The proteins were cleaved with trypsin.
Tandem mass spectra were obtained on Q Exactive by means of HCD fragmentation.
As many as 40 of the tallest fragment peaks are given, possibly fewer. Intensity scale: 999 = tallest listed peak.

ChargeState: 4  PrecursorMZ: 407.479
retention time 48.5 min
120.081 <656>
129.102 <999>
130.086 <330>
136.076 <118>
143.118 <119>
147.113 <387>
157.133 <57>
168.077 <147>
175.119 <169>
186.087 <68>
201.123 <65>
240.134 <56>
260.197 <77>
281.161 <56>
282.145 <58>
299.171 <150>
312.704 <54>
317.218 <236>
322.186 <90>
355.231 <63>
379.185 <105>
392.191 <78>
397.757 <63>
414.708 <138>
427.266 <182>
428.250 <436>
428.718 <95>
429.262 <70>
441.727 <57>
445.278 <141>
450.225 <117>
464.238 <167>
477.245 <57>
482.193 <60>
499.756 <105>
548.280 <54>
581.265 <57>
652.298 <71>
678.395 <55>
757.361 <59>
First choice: FKNTHEVAAAIQGLK
Reliability: near certain
Theoretical neutral mass: 1625.8889 Da; Explained intensity: 68%; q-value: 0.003; Termini: one end was not made by the enzyme
Fragment annotation: 120.081 imm(F) | 129.102 y1-H2O | 130.086 y1-NH3 | 147.113 y1 | 186.087 int(QG) | 260.197 y2 | 299.171 int(IQG) | 317.218 y3 | 379.185 b6 2+ | 427.266 y4-H2O | 428.250 y4-NH3 | 428.718 b7 2+ | 445.278 y4 | 464.238 b8 2+ | 499.756 b9 2+ | 757.361 b6